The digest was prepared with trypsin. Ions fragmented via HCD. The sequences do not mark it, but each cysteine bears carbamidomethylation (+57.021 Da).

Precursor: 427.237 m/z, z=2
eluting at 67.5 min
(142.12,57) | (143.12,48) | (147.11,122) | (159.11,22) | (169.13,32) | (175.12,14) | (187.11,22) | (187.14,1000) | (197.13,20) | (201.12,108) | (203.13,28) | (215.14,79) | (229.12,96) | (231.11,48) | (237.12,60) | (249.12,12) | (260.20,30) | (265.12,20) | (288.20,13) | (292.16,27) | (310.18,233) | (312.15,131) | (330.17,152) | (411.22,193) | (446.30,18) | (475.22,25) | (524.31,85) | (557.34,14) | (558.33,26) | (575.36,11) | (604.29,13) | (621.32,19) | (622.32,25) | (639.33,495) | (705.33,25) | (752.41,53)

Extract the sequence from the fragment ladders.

The 2+ precursor ion, m/z 427.237, has neutral mass 852.459 Da.

y ions read from the C-terminal end; the starting point is water plus a proton (19.018):
y1 147.11: +128.09 = K
y2 310.18: +163.07 = Y
y3 411.22: +101.04 = T
y4 524.31: +113.09 = L/I
y5 639.33: +115.02 = D
y6 752.41: +113.08 = L/I
From: last y ion; to: whole peptide (MH+); difference: 101.06 = T

b ladder, read from the N-terminal end, beginning with a proton (1.007):
b2 215.14: +214.13 = perhaps L/I + T (order unknown)
b3 330.17: +115.03 = D

The assignment is TIDITYK, and calculation gives its mass as 852.459 Da. The ladders do not distinguish L from I.

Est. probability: 99%
Identified fragments: 147.11 y1, 187.14 a2, 197.13 b2-H2O, 201.12 ID-CO internal, 215.14 b2, 229.12 ID internal, 237.12 TY-CO internal, 265.12 TY internal, 292.16 y2-H2O, 310.18 y2, 312.15 b3-H2O, 330.17 b3, 411.22 y3, 524.31 y4, 621.32 y5-H2O, 639.33 y5, 752.41 y6